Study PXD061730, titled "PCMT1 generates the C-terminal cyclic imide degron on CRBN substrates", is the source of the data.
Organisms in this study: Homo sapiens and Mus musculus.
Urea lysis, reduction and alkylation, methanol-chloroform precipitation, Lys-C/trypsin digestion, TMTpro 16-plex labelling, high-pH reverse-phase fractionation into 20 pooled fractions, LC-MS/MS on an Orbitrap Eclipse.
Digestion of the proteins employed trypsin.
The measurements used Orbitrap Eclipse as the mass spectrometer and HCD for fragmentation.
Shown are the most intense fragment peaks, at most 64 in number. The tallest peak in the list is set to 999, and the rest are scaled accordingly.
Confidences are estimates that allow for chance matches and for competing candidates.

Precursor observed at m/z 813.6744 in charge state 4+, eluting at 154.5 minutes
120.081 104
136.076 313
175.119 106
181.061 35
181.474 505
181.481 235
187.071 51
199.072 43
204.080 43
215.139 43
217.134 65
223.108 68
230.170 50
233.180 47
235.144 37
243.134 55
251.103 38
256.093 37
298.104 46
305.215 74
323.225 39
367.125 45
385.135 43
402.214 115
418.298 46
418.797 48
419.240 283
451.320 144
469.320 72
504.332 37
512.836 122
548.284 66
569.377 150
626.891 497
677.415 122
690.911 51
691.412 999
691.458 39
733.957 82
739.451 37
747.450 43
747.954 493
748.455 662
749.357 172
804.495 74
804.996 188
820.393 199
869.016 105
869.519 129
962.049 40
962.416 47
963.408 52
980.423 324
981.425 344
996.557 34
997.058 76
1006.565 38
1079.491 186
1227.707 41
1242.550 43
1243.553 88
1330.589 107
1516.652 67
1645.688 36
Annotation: 691.41 -> b7 2+; 748.46 -> b8 2+ M+1; 626.89 -> b6 2+; 747.95 -> b8 2+; 981.43 -> y8 M+1; 980.42 -> y8; 136.08 -> immonium Y; 419.24 -> y3; 820.39 -> y7; 1079.49 -> y9; 749.36 -> y6; 569.38 -> b5 2+; 869.52 -> b10 2+ M+1; 512.84 -> b4 2+; 402.21 -> y3-NH3; 175.12 -> y1; 869.02 -> b10 2+; 120.08 -> immonium F; 997.06 -> b13-NH3 2+; 305.22 -> whole tag; 804.50 -> b9 2+; 469.32 -> b3 2+; 223.11 -> SY-CO internal; 548.28 -> y4; 243.13 -> EL internal; 187.07 -> EG internal; 418.80 -> b2 2+; 962.42 -> y8-H2O; 215.14 -> EL-CO internal; 1242.55 -> y10; 962.05 -> b12 2+; 251.10 -> SY internal; 996.56 -> b13-H2O 2+
Possible identities:
1. [TMTpro]-K[TMTpro]VTSLDELLEGESYVC[Carbamidomethyl]ASNEPFR (secure, 99%)
PTMs: a TMTpro tag on the N-terminus, a TMTpro tag on K1 and carbamidomethylation on C16 | Chemical formula: C130[13C]14H229N31[15N]4O47S | Bond coverage: 18 of 22 | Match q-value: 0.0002 | Measured neutral mass: 3250.668 Da | Order taken from the database: K1-V2, G11-E12, S18-N19, P21-F22